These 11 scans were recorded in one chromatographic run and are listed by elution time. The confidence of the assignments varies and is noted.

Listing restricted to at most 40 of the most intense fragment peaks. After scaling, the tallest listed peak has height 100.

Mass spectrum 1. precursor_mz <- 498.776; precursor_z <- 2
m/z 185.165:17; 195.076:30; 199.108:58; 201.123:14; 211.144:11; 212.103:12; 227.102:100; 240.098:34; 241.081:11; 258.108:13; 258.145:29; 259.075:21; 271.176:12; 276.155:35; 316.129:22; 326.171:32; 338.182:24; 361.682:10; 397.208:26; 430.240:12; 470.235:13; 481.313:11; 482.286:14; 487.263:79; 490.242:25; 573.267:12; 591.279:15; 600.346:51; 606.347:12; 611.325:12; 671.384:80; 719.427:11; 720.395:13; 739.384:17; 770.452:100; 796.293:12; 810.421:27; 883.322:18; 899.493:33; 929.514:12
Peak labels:
199.11,a2
227.10,b2
326.17,b3
397.21,b4
430.24,y4
470.24,y5-NH3
487.26,y5
600.35,y6
671.38,y7
770.45,y8
899.49,y9
Match: PEVAIGPASR [0.99]

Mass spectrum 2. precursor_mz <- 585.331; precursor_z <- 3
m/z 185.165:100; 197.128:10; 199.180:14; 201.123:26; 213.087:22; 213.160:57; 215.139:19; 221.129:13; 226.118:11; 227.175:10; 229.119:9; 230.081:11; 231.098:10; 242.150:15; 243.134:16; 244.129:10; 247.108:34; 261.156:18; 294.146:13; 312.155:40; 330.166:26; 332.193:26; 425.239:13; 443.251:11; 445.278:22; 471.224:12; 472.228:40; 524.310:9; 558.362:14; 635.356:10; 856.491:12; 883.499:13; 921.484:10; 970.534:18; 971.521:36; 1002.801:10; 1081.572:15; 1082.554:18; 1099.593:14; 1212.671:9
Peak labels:
185.17,a2
199.18,int LI-CO
201.12,int TV
213.09,int ET-H2O
213.16,b2
227.18,int LI
229.12,int VE
231.10,int ET
242.15,int LQ
244.13,y2-NH3
261.16,y2
312.16,int VET-H2O
330.17,int VET
332.19,y3
425.24,b4-H2O
443.25,b4
445.28,y4
524.31,b5-H2O
558.36,y5
971.52,y9
1081.57,y10-H2O
1082.55,y10-NH3
1212.67,y11
Match: IVETVLQSN(-nh3)TQLIANK [0.25]; IVETVLQSNTQ(-nh3)LIANK [0.10]; none of these [0.65]
The site of the modification is ambiguous.

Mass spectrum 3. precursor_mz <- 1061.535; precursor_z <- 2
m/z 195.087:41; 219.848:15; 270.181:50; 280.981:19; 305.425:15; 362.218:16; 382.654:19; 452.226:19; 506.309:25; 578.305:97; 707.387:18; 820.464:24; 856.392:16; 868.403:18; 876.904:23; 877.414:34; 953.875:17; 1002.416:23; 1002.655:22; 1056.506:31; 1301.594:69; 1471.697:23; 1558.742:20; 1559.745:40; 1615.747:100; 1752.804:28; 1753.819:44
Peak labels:
195.09,int HG
270.18,b3
506.31,b5
578.31,y4
707.39,b8
820.46,b9
856.39,y6
868.40,y16-NH3++
876.90,y16++
877.41,y16++ iso1
1056.51,y8
1301.59,y11
1471.70,y13
1558.74,y14
1559.75,y14 iso1
1615.75,y15
1752.80,y16
1753.82,y16 iso1
Match: IGVVHGSGIGGMTVYDQQFR selected as M+1 [0.99]

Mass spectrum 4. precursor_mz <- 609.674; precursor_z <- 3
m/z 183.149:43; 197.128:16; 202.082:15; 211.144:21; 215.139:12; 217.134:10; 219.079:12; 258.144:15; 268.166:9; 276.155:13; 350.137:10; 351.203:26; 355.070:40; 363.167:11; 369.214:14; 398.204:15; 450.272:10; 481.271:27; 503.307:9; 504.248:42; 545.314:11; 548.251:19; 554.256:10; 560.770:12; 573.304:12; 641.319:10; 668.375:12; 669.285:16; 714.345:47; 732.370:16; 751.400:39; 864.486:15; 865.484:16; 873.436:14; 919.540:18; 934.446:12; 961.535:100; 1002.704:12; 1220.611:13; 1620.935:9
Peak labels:
202.08,b2
258.14,y2-H2O
268.17,int PIG
276.16,y2
363.17,int YQA
369.21,int PIGT
398.20,b4
481.27,y8++
573.30,int PLYQA
751.40,y6
864.49,y7
865.48,b9
961.54,y8
Match: NSPVPIGTVPLYQALEK selected as M+1 [0.90]

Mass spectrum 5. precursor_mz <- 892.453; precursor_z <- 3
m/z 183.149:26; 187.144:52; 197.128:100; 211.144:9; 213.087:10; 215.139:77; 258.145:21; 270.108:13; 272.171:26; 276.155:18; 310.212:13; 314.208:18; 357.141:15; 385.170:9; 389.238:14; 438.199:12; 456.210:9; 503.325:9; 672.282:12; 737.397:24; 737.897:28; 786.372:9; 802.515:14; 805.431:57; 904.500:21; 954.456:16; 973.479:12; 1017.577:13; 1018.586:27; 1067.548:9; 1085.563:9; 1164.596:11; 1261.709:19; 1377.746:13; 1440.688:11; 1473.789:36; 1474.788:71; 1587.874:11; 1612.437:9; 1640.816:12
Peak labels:
187.14,a2
197.13,b2-H2O
215.14,b2
272.17,y2
310.21,int VPL
314.21,b3
385.17,int TDPA
805.43,y7
904.50,y8
Match: TLVLSTDPAHSLADSFDVPLGHEPR selected as M+1 [0.60]; none of these [0.40]

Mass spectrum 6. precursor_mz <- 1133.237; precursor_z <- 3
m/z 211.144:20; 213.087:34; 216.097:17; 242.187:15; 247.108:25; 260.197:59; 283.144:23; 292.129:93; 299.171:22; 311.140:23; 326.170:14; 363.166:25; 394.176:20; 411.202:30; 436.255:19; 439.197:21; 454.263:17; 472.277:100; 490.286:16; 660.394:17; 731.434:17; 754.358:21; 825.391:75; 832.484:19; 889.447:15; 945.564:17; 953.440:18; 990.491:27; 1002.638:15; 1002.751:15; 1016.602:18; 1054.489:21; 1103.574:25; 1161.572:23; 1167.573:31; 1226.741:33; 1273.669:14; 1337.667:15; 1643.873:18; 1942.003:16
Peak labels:
242.19,y2-H2O
260.20,y2
292.13,b3
299.17,int IGQ
326.17,int PDL
363.17,int TNF
411.20,a4
439.20,b4
454.26,y4-H2O
472.28,y4
889.45,y8-CH4SO
953.44,y8
990.49,y9-CH4SO
1054.49,y9
1103.57,y20++
1167.57,y10
1337.67,y12
1643.87,y15-CH4SO
Match: AGYFYTNFLNSIGQIKNQGIITGNYM(ox)PDLK selected as M+1 [0.85]; none of these [0.15]

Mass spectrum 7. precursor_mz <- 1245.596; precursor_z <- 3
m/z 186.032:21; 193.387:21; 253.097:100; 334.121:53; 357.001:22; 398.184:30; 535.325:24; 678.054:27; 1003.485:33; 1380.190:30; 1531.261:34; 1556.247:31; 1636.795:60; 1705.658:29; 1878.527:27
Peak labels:
334.12,b2
398.18,b3-CH4SO
535.33,y4
1636.80,y29++
Match: WM(ox)QPDFGAVVQEVTDRTGEELSAEQIHELFQK selected as M+1 [0.25]; W(ox)MQPDFGAVVQEVTDRTGEELSAEQIHELFQK selected as M+1 [0.10]; WM(ox)Q(deam)PDFGAVVQEVTDRTGEELSAEQIHELFQK [0.10]; WM(ox)QPDFGAVVQEVTDRTGEELSAEQ(deam)IHELFQK [0.05]; none of these [0.50]

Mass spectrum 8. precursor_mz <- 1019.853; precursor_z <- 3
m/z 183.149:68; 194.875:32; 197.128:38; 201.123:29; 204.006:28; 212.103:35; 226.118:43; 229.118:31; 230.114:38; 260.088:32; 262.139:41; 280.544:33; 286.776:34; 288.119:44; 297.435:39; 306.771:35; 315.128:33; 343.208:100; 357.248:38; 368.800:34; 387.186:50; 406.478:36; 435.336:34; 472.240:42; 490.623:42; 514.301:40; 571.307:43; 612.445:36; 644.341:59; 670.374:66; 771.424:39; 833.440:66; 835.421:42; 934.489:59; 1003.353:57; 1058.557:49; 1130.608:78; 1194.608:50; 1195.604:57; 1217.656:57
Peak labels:
201.12,a2
229.12,b2
262.14,y2
288.12,int TAD
387.19,int VTAD
472.24,b4
571.31,b5
670.37,b6
771.42,y7-CH4SO
833.44,b7
835.42,y7
934.49,y8-CH4SO
1130.61,y10-CH4SO
1194.61,y10
1195.60,y10 iso1
Match: DLKDVVYVTADVAGVTESPVYAM(ox)LELDK selected as M+1 [0.90]

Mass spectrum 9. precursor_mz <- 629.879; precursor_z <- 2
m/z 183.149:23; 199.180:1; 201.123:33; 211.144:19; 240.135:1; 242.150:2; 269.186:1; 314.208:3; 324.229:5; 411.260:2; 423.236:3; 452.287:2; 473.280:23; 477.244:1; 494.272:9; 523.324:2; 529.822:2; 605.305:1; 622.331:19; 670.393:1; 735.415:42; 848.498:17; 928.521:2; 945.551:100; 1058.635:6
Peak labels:
183.15,int LP-CO
201.12,b2
211.14,int LP
242.15,int IQ
314.21,b3
324.23,int LLP
411.26,b4
423.24,y3
452.29,int PIIQ
473.28,y8++
477.24,y4-NH3
494.27,y4
523.32,int PIIQA
529.82,y9++
605.31,y5-NH3
622.33,y5
670.39,int PIIQAF
735.42,y6
848.50,y7
928.52,y8-NH3
945.55,y8
1058.64,y9
Match: SLLPIIQAFTR [0.99]

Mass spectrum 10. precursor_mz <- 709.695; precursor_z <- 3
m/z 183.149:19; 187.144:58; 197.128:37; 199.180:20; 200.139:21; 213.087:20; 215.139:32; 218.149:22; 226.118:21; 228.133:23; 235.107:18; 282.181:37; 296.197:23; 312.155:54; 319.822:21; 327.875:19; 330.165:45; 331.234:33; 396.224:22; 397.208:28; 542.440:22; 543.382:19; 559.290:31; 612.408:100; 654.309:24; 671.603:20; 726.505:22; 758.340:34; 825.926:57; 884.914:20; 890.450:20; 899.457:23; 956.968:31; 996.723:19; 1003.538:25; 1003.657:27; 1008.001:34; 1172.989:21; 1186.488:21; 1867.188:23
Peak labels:
187.14,a2
197.13,b2-H2O
200.14,y2-H2O
213.09,int DP
215.14,b2
218.15,y2
228.13,int NL
282.18,int PAL
312.16,b3-H2O
330.17,b3
331.23,y3
397.21,int LDPA
612.41,y6
825.93,y15++
890.45,y16-H2O++
899.46,y16++
956.97,y17++
Match: LTDFPDVSLFNLDPALLAK and a calcium ion in place of two protons (+37.947 Da), position not fixed by the fragments [0.40]; none of these [0.60]

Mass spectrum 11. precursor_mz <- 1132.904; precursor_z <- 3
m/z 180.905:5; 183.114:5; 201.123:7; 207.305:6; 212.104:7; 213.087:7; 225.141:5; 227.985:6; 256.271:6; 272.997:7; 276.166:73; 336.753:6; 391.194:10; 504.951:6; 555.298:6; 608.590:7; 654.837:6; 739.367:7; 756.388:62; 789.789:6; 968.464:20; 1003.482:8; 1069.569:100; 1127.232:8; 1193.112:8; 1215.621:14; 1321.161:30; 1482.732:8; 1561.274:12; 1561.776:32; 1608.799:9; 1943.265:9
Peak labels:
276.17,y2
391.19,y3
739.37,b6-NH3
756.39,b6
968.46,b8
Match: RILEEDPDTPGSLGIAISEAIEQAVERDDTR selected as M+1 [0.55]; none of these [0.45]

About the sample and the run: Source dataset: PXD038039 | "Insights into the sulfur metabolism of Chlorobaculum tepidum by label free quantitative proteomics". Species of origin: Chlorobaculum tepidum TLS. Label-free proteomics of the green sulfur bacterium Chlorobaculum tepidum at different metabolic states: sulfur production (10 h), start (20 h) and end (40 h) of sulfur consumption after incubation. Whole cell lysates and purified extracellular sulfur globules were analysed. The sample: material: whole cell lysate; time: 40 hours post incubation. The protein sample was treated with trypsin for digestion. Fragmented by HCD.